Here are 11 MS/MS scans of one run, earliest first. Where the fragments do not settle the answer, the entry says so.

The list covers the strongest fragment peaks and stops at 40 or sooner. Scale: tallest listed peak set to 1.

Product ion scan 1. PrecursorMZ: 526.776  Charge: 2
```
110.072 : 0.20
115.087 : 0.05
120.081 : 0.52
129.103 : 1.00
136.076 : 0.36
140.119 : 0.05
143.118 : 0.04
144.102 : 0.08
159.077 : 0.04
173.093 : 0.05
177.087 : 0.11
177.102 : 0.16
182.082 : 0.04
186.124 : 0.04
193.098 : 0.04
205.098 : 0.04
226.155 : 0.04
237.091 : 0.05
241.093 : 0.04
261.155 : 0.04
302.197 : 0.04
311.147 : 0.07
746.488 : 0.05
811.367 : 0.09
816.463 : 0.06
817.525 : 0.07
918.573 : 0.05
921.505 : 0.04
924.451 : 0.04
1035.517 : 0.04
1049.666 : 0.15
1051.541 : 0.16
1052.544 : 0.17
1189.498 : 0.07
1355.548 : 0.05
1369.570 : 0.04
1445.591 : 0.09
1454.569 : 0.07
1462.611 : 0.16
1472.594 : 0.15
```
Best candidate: KIGPEYKSM (90%)
Modifications: none
Molecular formula: C47H77N11O14S
Matched intensity: 17%
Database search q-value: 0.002
Protein match: Pyridoxal-dependent decarboxylase domain-containing protein 1 (PDXDC1, Q6P996)
Annotated peaks: 136.076 is imm. Y, 237.091 is y2, 811.367 is y7, 816.463 is b7, 924.451 is y8, 1052.544 is p

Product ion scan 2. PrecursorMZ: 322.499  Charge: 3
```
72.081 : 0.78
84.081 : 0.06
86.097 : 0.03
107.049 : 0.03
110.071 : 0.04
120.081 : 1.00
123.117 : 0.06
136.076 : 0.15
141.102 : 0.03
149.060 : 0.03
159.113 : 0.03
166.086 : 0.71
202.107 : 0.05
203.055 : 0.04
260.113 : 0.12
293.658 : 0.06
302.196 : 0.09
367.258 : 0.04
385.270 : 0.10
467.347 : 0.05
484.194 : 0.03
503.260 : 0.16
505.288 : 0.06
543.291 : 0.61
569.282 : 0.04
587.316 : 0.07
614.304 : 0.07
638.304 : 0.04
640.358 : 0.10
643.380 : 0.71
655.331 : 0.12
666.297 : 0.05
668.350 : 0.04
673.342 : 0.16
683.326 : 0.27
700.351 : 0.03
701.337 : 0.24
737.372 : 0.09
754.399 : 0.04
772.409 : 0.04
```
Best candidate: KAHGGYSVF (90%)
Modifications: none
Molecular formula: C45H64N12O12
Matched intensity: 54%
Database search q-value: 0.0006
Protein match: ATP synthase F(1) complex subunit beta, mitochondrial (ATP5F1B, P06576)
Annotated peaks: 72.081 is imm. V, 84.081 is imm. K-NH3, 110.071 is imm. H, 120.081 is imm. F, 136.076 is imm. Y, 166.086 is y1, 614.304 is b6, 673.342 is a7, 683.326 is b7-H2O, 701.337 is b7

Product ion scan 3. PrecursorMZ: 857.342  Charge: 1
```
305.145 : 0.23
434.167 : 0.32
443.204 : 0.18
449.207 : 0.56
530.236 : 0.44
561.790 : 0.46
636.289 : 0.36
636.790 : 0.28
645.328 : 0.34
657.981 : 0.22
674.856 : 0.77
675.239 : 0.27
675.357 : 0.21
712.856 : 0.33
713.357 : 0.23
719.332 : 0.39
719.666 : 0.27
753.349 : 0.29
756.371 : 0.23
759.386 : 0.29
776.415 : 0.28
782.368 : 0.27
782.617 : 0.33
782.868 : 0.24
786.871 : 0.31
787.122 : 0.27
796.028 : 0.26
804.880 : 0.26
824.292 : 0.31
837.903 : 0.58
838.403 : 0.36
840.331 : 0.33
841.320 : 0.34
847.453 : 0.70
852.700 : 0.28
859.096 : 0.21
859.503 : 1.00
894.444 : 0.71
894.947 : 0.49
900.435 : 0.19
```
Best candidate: FGNDGSNF (60%)
Annotated peaks: 434.167 is b4, 675.239 is b7-NH3, 840.331 is p-NH3

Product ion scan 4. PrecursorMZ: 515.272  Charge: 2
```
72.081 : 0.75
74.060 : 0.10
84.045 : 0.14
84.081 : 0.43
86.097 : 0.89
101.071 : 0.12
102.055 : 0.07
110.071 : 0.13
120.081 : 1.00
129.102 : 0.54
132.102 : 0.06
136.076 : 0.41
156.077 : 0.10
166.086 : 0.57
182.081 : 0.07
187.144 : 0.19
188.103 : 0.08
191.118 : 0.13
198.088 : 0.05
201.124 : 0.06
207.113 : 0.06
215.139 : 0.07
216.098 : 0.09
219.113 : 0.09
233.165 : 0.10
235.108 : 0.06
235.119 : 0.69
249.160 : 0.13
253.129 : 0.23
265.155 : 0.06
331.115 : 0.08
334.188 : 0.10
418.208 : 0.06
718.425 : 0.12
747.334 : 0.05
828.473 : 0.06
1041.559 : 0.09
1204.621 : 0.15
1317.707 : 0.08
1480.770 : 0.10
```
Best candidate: NTISFITPH (90%)
Modifications: none
Molecular formula: C47H72N12O14
Matched intensity: 40%
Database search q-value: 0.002
Protein match: Leucine-rich repeat and fibronectin type-III domain-containing protein 5 (LRFN5, Q96NI6)
Annotated peaks: 74.060 is imm. T, 86.097 is imm. L/I, 110.071 is imm. H, 120.081 is imm. F, 156.077 is y1, 188.103 is a2, 198.088 is b2-H2O, 216.098 is b2, 235.119 is y2-H2O, 253.129 is y2

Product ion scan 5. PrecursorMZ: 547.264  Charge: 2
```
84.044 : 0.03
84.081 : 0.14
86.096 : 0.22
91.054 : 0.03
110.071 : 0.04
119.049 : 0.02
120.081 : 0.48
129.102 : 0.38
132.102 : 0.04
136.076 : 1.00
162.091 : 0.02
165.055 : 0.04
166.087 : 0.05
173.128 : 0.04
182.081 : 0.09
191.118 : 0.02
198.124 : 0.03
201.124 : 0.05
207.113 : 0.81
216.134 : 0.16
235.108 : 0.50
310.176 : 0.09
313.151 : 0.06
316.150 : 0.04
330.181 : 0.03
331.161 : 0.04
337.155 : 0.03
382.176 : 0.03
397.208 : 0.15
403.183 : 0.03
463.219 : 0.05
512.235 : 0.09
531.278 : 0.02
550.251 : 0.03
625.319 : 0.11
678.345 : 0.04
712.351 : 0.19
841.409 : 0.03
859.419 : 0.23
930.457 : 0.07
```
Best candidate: YAFSLDSKY (99%)
Modifications: none
Molecular formula: C52H72N10O16
Matched intensity: 85%
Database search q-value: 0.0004
Protein match: Protein TASOR 2 (TASOR2, Q5VWN6)
Annotated peaks: 84.081 is imm. K-NH3, 86.096 is imm. L/I, 120.081 is imm. F, 136.076 is imm. Y, 173.128 is SL-CO internal, 182.081 is y1, 198.124 is SK-H2O internal, 201.124 is SL internal, 207.113 is a2, 216.134 is SK internal, 235.108 is b2, 310.176 is y2, 313.151 is DSK-H2O internal, 316.150 is SLD internal, 331.161 is DSK internal, 382.176 is b3, 397.208 is y3, 403.183 is SLDS internal, 463.219 is FSLD internal, 512.235 is y4, 625.319 is y5, 712.351 is y6, 841.409 is y7-H2O, 859.419 is y7, 930.457 is y8

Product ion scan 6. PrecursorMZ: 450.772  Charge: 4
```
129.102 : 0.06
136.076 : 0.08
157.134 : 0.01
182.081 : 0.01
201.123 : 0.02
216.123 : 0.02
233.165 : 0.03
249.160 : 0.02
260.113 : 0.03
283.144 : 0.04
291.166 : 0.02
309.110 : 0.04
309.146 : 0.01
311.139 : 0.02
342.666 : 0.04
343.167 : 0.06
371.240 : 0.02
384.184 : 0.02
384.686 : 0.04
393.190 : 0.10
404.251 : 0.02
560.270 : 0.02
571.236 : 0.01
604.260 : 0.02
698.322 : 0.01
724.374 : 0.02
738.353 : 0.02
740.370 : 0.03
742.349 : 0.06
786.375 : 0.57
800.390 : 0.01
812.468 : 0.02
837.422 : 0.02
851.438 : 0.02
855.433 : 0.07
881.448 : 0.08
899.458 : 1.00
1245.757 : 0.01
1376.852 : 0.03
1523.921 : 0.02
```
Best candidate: IYFIETKKFLLIGKS (90%)
Modifications: none
Molecular formula: C89H142N18O21
Matched intensity: 7%
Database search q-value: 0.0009
Protein match: Interleukin-7 receptor subunit alpha (IL7R, P16871)
Annotated peaks: 136.076 is imm. Y, 249.160 is a2, 291.166 is y3, 404.251 is y4, 1245.757 is y11-H2O, 1376.852 is y12, 1523.921 is y13

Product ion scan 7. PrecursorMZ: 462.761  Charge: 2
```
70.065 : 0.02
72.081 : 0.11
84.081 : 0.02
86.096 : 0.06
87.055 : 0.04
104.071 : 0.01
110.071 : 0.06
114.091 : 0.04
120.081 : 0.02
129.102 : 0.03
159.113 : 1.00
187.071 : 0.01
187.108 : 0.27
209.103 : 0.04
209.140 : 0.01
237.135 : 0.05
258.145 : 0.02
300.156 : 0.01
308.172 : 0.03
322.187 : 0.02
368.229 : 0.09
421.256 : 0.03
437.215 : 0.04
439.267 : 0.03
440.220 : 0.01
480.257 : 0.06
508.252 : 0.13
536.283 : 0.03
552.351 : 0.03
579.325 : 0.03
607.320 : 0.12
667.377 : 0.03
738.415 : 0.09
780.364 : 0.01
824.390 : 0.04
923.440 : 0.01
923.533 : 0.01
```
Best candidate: SVADLAHVL (99%)
Modifications: none
Molecular formula: C41H69N11O13
Matched intensity: 78%
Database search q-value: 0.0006
Protein match: Putative P2Y purinoceptor 10 (P2RY10, O00398)
Annotated peaks: 72.081 is imm. V, 86.096 is imm. L/I, 110.071 is imm. H, 114.091 is y1-H2O, 159.113 is a2, 187.071 is AD internal, 187.108 is b2, 209.103 is AH internal, 209.140 is HV-CO internal, 237.135 is HV internal, 258.145 is b3, 300.156 is ADL internal, 308.172 is AHV internal, 322.187 is LAH internal, 368.229 is y3, 421.256 is y4-H2O, 437.215 is DLAH internal, 439.267 is y4, 552.351 is y5, 667.377 is y6, 738.415 is y7

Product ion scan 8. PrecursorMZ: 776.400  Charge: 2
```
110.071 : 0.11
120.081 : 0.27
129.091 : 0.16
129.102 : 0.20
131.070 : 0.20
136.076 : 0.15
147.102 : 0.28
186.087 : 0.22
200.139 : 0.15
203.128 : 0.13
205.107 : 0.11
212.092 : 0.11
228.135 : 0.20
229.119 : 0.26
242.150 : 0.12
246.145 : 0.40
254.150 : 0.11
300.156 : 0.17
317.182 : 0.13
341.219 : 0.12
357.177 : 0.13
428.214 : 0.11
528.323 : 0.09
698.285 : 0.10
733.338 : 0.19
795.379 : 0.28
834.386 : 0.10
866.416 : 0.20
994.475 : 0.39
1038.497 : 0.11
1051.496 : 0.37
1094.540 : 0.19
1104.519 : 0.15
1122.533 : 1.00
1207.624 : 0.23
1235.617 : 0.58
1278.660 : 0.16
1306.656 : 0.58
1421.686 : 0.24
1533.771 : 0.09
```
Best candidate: GRFASFEAQGALANI (99%)
Modifications: none
Molecular formula: C69H106N20O21
Matched intensity: 66%
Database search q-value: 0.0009
Protein match: HLA class II histocompatibility antigen, DR alpha chain (HLA-DRA, P01903)
Annotated peaks: 120.081 is imm. F, 186.087 is QG internal, 228.135 is y2-H2O, 229.119 is y2-NH3, 242.150 is GAL internal, 246.145 is y2, 300.156 is y3-NH3, 317.182 is y3, 795.379 is b7, 866.416 is b8, 994.475 is b9, 1051.496 is b10, 1094.540 is a11, 1104.519 is b11-H2O, 1122.533 is b11, 1207.624 is a12, 1235.617 is b12, 1278.660 is a13, 1306.656 is b13

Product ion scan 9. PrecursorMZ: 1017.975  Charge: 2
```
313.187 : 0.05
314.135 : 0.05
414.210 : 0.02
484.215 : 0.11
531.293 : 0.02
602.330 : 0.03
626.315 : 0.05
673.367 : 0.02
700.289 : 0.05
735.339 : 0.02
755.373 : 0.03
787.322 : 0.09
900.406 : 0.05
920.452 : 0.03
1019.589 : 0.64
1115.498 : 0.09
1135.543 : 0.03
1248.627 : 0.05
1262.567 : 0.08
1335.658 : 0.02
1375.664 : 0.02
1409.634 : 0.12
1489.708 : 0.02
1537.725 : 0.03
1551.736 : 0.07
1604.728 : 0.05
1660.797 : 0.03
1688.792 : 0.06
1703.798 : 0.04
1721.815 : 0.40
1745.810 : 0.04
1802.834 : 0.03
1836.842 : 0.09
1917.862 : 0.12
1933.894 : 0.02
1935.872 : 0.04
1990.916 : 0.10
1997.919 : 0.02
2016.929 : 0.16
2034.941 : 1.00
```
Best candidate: TPDPSKFFSQLSSEHGGDV (99%)
Modifications: none
Molecular formula: C89H131N23O32
Matched intensity: 70%
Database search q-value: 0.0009
Protein match: Interleukin-2 receptor subunit beta (IL2RB, P14784)
Annotated peaks: 313.187 is PSK internal, 314.135 is b3, 484.215 is y5, 626.315 is b6, 700.289 is y7, 755.373 is b7-H2O, 787.322 is y8, 900.406 is y9, 920.452 is b8, 1115.498 is y11, 1135.543 is b10, 1248.627 is b11, 1262.567 is y12, 1335.658 is b12, 1409.634 is y13, 1537.725 is y14, 1551.736 is b14, 1660.797 is a15, 1688.792 is b15, 1703.798 is y16-H2O, 1721.815 is y16, 1745.810 is b16, 1802.834 is b17, 1836.842 is y17, 1917.862 is b18, 1933.894 is y18, 2034.941 is p

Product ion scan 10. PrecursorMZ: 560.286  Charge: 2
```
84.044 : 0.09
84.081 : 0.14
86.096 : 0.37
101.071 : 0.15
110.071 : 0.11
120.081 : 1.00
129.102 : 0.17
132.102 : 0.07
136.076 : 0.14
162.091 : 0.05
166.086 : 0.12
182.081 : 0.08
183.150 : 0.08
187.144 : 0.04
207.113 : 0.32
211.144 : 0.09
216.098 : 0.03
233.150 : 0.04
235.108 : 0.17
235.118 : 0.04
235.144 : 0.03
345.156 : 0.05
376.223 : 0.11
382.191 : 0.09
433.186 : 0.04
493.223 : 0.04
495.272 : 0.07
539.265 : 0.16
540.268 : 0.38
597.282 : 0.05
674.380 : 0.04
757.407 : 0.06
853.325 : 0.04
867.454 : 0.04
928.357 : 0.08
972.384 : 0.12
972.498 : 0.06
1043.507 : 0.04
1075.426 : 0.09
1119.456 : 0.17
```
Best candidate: FSQMLHPIF (99%)
Modifications: none
Molecular formula: C54H78N12O12S
Matched intensity: 59%
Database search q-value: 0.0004
Protein match: Endoplasmic reticulum resident protein 44 (ERP44, Q9BS26)
Annotated peaks: 84.044 is imm. Q-NH3, 86.096 is imm. L/I, 101.071 is imm. Q, 110.071 is imm. H, 120.081 is imm. F, 166.086 is y1, 183.150 is PI-CO internal, 207.113 is a2, 211.144 is PI internal, 216.098 is SQ internal, 235.108 is b2, 235.118 is HP internal, 345.156 is b3-H2O, 376.223 is y3, 382.191 is MLH internal, 495.272 is y4-H2O, 757.407 is y6, 972.498 is y8

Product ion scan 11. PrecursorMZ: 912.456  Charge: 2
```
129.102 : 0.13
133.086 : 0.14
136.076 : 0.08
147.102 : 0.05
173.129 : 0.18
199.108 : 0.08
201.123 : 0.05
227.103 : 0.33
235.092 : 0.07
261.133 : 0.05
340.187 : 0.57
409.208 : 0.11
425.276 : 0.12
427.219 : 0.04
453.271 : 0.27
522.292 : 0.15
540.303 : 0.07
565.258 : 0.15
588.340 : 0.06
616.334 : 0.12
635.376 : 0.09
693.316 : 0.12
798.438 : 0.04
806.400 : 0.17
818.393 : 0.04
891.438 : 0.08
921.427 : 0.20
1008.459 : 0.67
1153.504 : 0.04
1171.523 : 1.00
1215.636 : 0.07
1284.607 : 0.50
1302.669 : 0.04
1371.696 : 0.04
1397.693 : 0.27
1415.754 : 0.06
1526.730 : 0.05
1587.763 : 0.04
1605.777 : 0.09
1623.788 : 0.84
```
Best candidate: SIPELLYSDLQRSSSE (99%)
Modifications: none
Molecular formula: C78H126N20O30
Matched intensity: 88%
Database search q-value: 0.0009
Protein match: C-C chemokine receptor type 7 (CCR7, P32248)
Annotated peaks: 136.076 is imm. Y, 173.129 is a2, 199.108 is PE-CO internal, 201.123 is b2, 227.103 is PE internal, 235.092 is y2, 340.187 is IPE internal, 409.208 is b4-H2O, 427.219 is b4, 453.271 is IPEL internal, 522.292 is b5-H2O, 540.303 is b5, 565.258 is y5, 616.334 is PELLY internal, 635.376 is b6-H2O, 693.316 is y6, 798.438 is b7-H2O, 806.400 is y7, 921.427 is y8, 1008.459 is y9, 1153.504 is y10-H2O, 1171.523 is y10, 1284.607 is y11, 1397.693 is y12, 1415.754 is b12, 1526.730 is y13, 1605.777 is y14-H2O, 1623.788 is y14

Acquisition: Organisms in this study: Homo sapiens and Human immunodeficiency virus 1. The sample: strain: CD4.221-C*12:02; material: B lymphoblastoid cells; treatment: HIV-1 NL4-3 PolV472A infection; genotype: virus Pol V472A mutant; time: 3 days post infection; extract: HLA class I peptides (W6/32 immunoprecipitation); fraction: even fraction pool. Digestion enzyme: none used. For these measurements the instrument was Q Exactive HF.